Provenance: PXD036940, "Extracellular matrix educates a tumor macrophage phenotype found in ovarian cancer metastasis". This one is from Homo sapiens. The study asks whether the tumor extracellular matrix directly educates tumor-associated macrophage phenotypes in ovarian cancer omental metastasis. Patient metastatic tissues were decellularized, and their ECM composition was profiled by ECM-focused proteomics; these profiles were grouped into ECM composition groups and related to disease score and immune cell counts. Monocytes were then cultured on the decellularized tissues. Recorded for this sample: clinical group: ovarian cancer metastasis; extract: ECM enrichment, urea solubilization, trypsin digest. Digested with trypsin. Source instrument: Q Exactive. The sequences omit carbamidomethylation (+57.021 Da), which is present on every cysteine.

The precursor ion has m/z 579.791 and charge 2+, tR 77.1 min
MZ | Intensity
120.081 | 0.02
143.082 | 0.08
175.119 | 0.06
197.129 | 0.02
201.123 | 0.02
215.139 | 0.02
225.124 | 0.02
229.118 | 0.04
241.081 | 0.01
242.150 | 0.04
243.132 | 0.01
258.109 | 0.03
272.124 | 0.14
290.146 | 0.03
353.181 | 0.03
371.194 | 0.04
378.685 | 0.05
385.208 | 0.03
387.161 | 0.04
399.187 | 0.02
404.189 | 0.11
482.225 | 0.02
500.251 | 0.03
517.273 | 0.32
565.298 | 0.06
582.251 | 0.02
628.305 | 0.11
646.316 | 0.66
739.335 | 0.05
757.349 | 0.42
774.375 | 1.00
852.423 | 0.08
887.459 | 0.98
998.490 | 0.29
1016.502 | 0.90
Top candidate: (carb)-VELQELNDR [high, 85%] / something else [very low, 15%]
PTMs: carbamylation on the N-terminus
Elemental formula: C47H79N15O19
Matched intensity: 94%
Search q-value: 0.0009
Neutral mass: 1157.567 Da
Order not fixed by the main ion series: none
Fragment matches: b1 at 143.082, y1 at 175.119, int. EL-CO at 215.139, int. EL-H2O at 225.124, int. LQ at 242.150, int. EL at 243.132, int. QE at 258.109, b2 at 272.124, y2 at 290.146, int. ELQ-H2O at 353.181, int. ELQ at 371.194, y6-H2O²⁺ at 378.685, b3 at 385.208, y3-NH3 at 387.161, y3 at 404.189, y4-NH3 at 500.251, y4 at 517.273, y5-H2O at 628.305, y5 at 646.316, y6-NH3 at 757.349, y6 at 774.375, y7 at 887.459, y8-H2O at 998.490, y8 at 1016.502